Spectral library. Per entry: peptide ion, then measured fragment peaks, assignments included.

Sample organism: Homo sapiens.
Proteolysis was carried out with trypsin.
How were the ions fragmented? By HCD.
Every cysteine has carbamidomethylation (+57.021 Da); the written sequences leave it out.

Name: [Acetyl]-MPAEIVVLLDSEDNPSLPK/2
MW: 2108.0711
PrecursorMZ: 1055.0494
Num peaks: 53
129.103 8 y1-H2O
135.567 1
141.103 3 int PA-CO
146.031 1
147.113 7 y1
151.062 1
169.098 9 int PA
226.156 12 y2-H2O
244.166 100 y2
257.374 1
270.146 3
271.112 3 b2
298.141 65 int PAE
342.150 4 b3
357.250 9 y3
383.231 8
390.965 2
394.202 2
411.226 38 int PAEI
471.192 47 b4
473.192 2
482.294 4
510.295 27 int PAEIV
541.337 34 y5
584.276 64 b5
609.360 24 int PAEIVV
655.381 16 y6
683.345 68 b6
722.447 7
770.405 7 y7
772.058 2
782.412 71 b7
823.324 2
840.340 4
858.343 3
895.495 32 b8
899.449 7 y8
953.405 3
986.485 23 y9
1008.582 9 b9
1083.510 4
1101.510 50 y10
1112.127 2
1165.576 3
1172.469 2
1196.574 2 y11-H2O
1214.592 39 y11
1327.682 24 y12
1426.745 22 y13
1427.745 24 y13 isotope
1525.807 14 y14
1526.818 18 y14 isotope
1638.883 3
Confidence in the match: confident, 99%

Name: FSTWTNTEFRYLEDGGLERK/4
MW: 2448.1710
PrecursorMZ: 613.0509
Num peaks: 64
102.055 6 Imm-E
103.055 4
120.081 100 Imm-F
129.066 7
129.102 5 y1-H2O
130.065 22
130.086 3 y1-NH3
132.081 7
136.076 4 Imm-Y
143.082 3
147.113 6 y1
159.092 32 Imm-W
161.092 3 int ST-CO
162.091 10
171.077 4 int ST-H2O
187.087 6
189.087 3 int ST
189.103 4
207.113 31 a2
215.139 3
216.097 4 int TN
217.098 10 b2-H2O
231.097 3 int TE
235.108 13 b2
260.139 23 int TW-CO
288.134 16 int TW
303.214 4 y2
318.145 8 b3-H2O
330.196 14 y6++
387.709 5 y7++
432.257 5 y3
494.927 3 y12+++
531.289 3
550.023 7
550.273 7
602.364 3 y5
609.974 3
637.320 5
643.322 9 y16+++
659.383 16 y6
676.352 4
690.008 3
690.344 5
694.002 4
699.675 7
705.348 7 y17+++
733.366 5
739.028 3 y18+++
740.061 5
741.889 12 y12++
774.410 10 y7
793.386 4
806.412 9 y13++
849.909 4
856.934 17 y14++
900.432 4
903.452 7 y8
905.447 6 y15-NH3++
913.956 21 y15++
955.477 5 y16-H2O++
955.971 7 y16-NH3++
964.479 37 y16++
1057.520 5 y17++
1269.575 3
Confidence in the match: confident, 99%